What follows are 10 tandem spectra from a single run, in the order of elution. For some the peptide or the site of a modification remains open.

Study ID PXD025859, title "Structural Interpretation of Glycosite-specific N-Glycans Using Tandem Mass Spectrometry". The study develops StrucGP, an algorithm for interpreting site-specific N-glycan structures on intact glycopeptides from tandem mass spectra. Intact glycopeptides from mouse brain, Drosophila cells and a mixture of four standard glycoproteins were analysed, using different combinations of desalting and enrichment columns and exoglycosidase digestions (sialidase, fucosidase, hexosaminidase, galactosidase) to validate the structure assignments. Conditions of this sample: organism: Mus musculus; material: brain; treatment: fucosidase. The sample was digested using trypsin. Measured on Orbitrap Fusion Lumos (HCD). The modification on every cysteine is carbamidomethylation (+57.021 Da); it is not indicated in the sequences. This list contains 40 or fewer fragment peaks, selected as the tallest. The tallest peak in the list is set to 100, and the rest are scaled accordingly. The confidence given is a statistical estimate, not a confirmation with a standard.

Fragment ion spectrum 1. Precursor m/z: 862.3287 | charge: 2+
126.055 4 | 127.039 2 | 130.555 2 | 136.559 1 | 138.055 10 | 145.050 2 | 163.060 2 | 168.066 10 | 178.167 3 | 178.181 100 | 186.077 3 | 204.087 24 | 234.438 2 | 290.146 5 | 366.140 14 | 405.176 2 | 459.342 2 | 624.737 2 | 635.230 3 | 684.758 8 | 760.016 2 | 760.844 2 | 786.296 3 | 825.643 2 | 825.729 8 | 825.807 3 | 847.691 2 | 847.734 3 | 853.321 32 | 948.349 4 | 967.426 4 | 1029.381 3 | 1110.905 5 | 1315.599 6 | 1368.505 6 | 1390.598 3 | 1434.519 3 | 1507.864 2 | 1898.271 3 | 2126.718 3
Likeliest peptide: EEEEAEDKEDDDDR
Probability correct: 60%
Other possibilities: -
Marked peaks: 853.32 precursor-H2O++, 290.15 y2, 1434.52 b12, 635.23 y5, 405.18 y3

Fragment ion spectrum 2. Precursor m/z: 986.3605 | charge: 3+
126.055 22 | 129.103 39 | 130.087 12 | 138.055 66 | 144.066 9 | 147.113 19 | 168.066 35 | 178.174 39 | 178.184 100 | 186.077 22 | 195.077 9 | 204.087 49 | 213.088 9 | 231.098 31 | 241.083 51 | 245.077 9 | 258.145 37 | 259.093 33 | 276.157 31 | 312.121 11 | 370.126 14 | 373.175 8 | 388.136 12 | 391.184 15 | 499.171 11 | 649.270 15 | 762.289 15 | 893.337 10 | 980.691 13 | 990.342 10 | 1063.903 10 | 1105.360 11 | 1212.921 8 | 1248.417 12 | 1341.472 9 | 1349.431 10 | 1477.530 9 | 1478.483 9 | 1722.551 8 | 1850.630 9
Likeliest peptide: EEEEAEDKEDDDDRDEDEDEEDEK
Probability correct: 90%
Other possibilities: -
Elemental formula: C112H165N29O65
Protein's organism: Mus musculus
Marked peaks: 241.08 b2-H2O, 129.10 y1-H2O, 258.15 y2-H2O, 259.09 b2, 231.10 a2, 276.16 y2, 147.11 y1, 391.18 y3, 762.29 y12++, 649.27 y5, 370.13 b3-H2O, 980.69 precursor-NH3+++, 130.09 y1-NH3, 388.14 b3, 499.17 b4-H2O, 893.34 y7, 1850.63 y15-H2O, 245.08 int. ED, 1341.47 b22++, 373.18 y3-H2O

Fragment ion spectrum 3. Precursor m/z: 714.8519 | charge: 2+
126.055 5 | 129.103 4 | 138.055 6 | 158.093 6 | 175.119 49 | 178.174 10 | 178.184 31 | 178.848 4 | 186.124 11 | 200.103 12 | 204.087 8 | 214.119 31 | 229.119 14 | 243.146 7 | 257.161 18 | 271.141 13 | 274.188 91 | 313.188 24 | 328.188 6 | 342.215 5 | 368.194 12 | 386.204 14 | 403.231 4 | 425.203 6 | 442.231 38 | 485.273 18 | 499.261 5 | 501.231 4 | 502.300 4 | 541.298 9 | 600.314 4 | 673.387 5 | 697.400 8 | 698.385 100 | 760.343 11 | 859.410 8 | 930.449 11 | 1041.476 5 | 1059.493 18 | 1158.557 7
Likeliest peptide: AAGAVEAVCTGHTGK
Probability correct: 90%
Other possibilities: -
Elemental formula: C58H97N19O21S
Protein's organism: Mus musculus
Marked peaks: 1059.49 y10, 271.14 b4, 200.10 b3, 186.12 y2-H2O, 760.34 y7, 859.41 y8, 1158.56 y11, 243.15 a4, 499.26 y5, 1041.48 y10-H2O, 600.31 y6, 129.10 y1-H2O

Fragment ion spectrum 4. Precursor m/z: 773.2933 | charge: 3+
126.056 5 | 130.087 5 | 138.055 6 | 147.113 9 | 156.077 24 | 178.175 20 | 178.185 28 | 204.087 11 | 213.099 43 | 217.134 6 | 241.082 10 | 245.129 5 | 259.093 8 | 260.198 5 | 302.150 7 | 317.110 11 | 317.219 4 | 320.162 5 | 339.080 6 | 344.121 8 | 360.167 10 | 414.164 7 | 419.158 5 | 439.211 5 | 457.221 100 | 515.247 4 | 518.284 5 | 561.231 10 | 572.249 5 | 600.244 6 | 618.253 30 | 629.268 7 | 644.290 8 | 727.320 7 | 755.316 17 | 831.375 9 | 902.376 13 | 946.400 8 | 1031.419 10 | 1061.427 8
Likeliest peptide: EEDCYSETEAEDPDEEAGSR
Probability correct: 60%
Other possibilities: -
Marked peaks: 241.08 b2-H2O, 259.09 b2, 302.15 y3-NH3, 245.13 y2-NH3

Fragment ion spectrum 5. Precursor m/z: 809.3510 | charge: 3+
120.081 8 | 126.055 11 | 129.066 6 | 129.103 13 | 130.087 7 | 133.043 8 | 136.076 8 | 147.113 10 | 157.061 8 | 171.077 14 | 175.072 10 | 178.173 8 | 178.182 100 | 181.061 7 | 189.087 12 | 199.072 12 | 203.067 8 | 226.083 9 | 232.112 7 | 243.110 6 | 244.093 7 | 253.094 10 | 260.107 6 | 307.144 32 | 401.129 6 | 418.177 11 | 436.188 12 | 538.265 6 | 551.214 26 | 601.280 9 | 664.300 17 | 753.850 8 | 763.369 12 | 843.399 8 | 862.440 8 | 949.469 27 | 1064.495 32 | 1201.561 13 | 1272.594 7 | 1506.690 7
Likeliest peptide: AFSHTESCTPEQLNCGDGKCK
Probability correct: 60%
Other possibilities: DSPGETDAFGNSEGKEMVAAGDNK [10%]
More than one peptide fits the precursor and some of the fragments.
Marked peaks (best match): 307.14 y2, 664.30 y6, 129.10 y1-H2O, 147.11 y1, 753.85 y13++, 133.04 C(cam) immonium, 120.08 F immonium, 1506.69 y13, 130.09 y1-NH3

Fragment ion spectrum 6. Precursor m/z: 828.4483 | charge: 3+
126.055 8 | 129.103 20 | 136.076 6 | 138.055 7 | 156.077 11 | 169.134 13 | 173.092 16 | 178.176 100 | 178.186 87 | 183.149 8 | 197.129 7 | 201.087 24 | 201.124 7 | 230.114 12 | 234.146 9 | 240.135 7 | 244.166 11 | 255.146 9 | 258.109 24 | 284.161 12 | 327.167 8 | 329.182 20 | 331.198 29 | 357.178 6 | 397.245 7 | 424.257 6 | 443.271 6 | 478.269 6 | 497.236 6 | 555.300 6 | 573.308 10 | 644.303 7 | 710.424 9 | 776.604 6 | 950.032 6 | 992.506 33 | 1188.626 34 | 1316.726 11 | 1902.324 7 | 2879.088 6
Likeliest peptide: AEGVTQPVSLANKPVPTQSTFPSK
Probability correct: 90%
Other possibilities: -
Elemental formula: C110H179N29O36
Protein's organism: Mus musculus
Marked peaks: 1188.63 y11, 992.51 y9, 331.20 y3, 258.11 b3, 201.09 b2, 329.18 a4, 129.10 y1-H2O, 173.09 a2, 284.16 int. PVS, 230.11 a3, 1316.73 y12, 234.15 y2, 327.17 int. TQP, 397.25 int. PVSL, 357.18 b4, 478.27 y4

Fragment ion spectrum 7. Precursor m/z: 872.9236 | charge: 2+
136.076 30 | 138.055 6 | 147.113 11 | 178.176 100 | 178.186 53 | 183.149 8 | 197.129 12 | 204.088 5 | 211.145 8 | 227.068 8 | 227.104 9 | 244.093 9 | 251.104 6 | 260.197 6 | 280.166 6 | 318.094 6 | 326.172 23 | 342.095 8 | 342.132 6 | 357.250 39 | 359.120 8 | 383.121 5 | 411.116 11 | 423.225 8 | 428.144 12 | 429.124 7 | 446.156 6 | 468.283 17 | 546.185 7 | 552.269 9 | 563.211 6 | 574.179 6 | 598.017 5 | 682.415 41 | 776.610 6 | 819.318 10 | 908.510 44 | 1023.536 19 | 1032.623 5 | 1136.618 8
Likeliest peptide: QDDSYIDPEPVEPLK
Probability correct: 99%
Other possibilities: -
Elemental formula: C77H117N17O29
Protein's organism: Mus musculus
Marked peaks: 908.51 y8, 682.42 y6, 357.25 y3, 136.08 Y immonium, 326.17 int. IDP, 1023.54 y9, 468.28 y4-H2O, 197.13 int. PV, 428.14 b4-H2O, 147.11 y1, 819.32 b7-H2O, 244.09 b2, 227.10 int. PE, 552.27 int. PEPVE, 227.07 b2-NH3, 423.23 int. PEPV, 359.12 b3, 211.15 int. PL, 183.15 int. PL-CO, 342.10 b3-NH3, 1136.62 y10, 429.12 b4-NH3, 260.20 y2, 318.09 int. DDS, 446.16 b4, 342.13 int. DPE, 251.10 int. SY

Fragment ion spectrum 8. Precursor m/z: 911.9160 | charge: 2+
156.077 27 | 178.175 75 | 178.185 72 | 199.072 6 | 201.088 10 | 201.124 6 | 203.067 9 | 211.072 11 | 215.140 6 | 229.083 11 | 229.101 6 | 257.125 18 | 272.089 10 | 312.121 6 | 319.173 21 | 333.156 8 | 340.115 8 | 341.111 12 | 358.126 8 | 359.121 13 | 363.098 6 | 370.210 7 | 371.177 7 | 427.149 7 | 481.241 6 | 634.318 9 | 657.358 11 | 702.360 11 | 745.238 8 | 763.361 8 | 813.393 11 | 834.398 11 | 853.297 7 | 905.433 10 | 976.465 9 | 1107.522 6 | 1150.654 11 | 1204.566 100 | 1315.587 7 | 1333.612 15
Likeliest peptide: DSSSLEPMAAAELSDSGR
Probability correct: 99%
Other possibilities: -
Elemental formula: C72H119N21O32S
Protein's organism: Mus musculus
Marked peaks: 1204.57 y12, 319.17 y3, 1333.61 y13, 359.12 b4-H2O, 834.40 y8, 272.09 b3-H2O, 905.43 y9, 634.32 y6, 203.07 b2, 976.47 y10, 763.36 y7, 1315.59 y13-H2O, 371.18 int. PMAA, 1107.52 y11

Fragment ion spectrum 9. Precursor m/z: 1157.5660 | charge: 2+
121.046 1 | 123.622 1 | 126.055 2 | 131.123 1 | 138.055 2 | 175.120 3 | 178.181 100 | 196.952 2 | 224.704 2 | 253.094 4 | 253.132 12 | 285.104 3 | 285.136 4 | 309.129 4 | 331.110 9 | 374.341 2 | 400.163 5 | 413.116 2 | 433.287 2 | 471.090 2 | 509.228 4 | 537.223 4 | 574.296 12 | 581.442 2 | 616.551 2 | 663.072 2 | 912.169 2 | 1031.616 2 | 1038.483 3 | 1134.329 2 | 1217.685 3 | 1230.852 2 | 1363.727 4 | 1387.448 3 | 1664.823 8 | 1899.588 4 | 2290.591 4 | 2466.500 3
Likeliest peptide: FHDHLGEDVLLFTTDGVNER
Probability correct: 90%
Other possibilities: -
Elemental formula: C102H152N28O34
Protein's organism: Bos taurus
Marked peaks: 574.30 y5, 1664.82 y15, 400.16 b3, 509.23 a4, 537.22 b4, 285.14 b2, 1363.73 y12, 175.12 y1, 1038.48 y9

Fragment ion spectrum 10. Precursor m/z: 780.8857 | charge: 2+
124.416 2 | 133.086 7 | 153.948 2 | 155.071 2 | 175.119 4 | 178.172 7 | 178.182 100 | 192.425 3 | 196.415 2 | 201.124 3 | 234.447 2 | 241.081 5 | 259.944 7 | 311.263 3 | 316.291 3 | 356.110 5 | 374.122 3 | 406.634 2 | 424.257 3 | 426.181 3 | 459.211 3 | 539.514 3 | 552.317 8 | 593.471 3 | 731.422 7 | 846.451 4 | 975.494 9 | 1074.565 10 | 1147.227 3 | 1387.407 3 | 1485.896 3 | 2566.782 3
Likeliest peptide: EEDIVEDGWTIVR
Probability correct: 99%
Other possibilities: -
Elemental formula: C68H105N17O25
Marked peaks: 1074.57 y9, 975.49 y8, 731.42 y6, 356.11 b3-H2O, 241.08 b2-H2O, 175.12 y1, 846.45 y7, 374.12 b3